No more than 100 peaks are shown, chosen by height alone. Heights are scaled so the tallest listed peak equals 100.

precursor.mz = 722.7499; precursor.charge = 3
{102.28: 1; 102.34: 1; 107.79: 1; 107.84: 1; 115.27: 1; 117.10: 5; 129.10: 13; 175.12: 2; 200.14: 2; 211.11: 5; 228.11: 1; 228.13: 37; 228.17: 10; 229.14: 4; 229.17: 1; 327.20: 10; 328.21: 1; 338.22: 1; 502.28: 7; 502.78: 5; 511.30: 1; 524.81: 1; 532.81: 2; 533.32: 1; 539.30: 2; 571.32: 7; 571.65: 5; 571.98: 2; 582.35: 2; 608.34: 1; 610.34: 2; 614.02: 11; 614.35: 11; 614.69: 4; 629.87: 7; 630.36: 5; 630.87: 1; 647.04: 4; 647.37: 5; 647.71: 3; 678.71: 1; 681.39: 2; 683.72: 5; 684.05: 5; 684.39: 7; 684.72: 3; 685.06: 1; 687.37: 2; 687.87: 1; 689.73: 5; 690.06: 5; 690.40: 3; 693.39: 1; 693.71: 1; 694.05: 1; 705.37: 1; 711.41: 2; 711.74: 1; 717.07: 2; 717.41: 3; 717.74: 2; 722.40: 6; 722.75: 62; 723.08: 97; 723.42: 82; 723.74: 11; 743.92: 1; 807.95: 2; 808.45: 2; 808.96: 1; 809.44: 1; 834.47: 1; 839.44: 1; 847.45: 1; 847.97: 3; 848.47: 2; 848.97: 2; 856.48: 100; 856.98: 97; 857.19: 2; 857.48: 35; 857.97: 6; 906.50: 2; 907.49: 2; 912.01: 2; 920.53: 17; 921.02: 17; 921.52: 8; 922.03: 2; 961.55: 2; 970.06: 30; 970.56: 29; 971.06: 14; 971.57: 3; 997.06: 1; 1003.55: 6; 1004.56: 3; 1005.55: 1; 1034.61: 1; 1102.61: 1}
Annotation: {"175.12": "y1", "200.14": "a2", "211.11": "b2-17", "228.13": "b2", "229.14": "b2 13C", "502.28": "b8(2+)", "502.78": "b8(2+) 13C", "582.35": "y11(2+)", "610.34": "b5-18", "614.69": "y16(3+)", "647.04": "y17(3+)", "647.37": "y12-17(2+)", "717.07": "precursor-17(3+)", "717.41": "precursor-17(3+) 13C", "717.74": "precursor-17(3+) 13C2", "722.75": "precursor(3+)", "723.08": "precursor(3+) 13C", "723.42": "precursor(3+) 13C2", "723.74": "precursor(3+) 13C3", "839.44": "b7-17", "847.97": "y15(2+)", "856.48": "b7", "857.48": "b7 13C", "961.55": "y17-17(2+)", "970.06": "y17(2+)", "970.56": "y17(2+) 13C", "971.06": "y17(2+) 13C2", "971.57": "y17(2+) 13C3", "1003.55": "b8"}
Ranking:
1. QVPFREVFIHGLVLDALGR (uncertain)

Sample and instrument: Sample organism: Desulfofundulus sp. TPOSR. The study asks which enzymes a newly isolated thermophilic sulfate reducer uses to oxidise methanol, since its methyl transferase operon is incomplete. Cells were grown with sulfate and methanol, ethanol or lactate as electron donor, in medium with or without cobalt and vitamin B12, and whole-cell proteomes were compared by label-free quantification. Sample conditions: strain: TPOSR (DSM 110707); genome: GCF_011393055.1; material: cells; treatment: lactate (20 mM) as electron donor; time: mid-exponential phase. Proteins were proteolysed with trypsin. How were the spectra acquired? On Orbitrap Exploris 480, using HCD.